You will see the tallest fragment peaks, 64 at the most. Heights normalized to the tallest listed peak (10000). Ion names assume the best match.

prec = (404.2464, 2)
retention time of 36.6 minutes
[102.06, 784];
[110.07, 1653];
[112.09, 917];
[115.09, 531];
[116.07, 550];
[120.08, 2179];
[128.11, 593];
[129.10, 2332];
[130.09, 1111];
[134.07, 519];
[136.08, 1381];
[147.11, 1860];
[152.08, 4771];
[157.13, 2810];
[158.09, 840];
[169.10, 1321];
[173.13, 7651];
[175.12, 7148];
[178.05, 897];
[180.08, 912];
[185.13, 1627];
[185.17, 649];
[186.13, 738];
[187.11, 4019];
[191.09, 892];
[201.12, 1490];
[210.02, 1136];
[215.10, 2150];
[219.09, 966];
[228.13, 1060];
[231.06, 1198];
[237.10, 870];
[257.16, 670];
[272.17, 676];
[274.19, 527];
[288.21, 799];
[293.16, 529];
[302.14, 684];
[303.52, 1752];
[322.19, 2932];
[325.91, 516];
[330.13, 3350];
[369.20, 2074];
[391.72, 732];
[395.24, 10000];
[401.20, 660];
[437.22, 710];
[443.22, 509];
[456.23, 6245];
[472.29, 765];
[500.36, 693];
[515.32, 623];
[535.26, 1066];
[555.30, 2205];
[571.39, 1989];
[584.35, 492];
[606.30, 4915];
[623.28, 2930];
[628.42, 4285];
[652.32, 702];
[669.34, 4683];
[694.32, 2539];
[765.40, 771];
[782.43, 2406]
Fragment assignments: 110.07 (immonium H); 112.09 (immonium R-17); 152.08 (a1); 158.09 (y1-17); 175.12 (y1); 180.08 (b1); 219.09 (b2-18); 237.10 (b2); 257.16 (y2-17); 274.19 (y2); 395.24 (p-18(2+)); 500.36 (y4); 571.39 (y5); 628.42 (y6)
Candidate sequences:
- [+42.0106]-HGALIVR: good, 85%
Chemical formula: C36H62N12O9
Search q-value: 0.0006
Protein match: Elongation factor G (fusA, A0ABT6T972)
Precursor neutral mass: 806.478 Da
Order not fixed by the main ion series: none

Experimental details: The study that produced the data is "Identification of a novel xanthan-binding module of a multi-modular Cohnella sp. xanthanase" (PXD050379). The sample analysed here came from Cohnella sp. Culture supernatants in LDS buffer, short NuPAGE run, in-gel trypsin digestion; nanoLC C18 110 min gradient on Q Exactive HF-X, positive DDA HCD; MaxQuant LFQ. Conditions of this sample: strain: 56 VKM B-36720; genome: JAZDQE000000000; material: culture supernatant (secretome); extract: in-gel tryptic digest. The protein sample was treated with trypsin for digestion. The fragments were produced by HCD.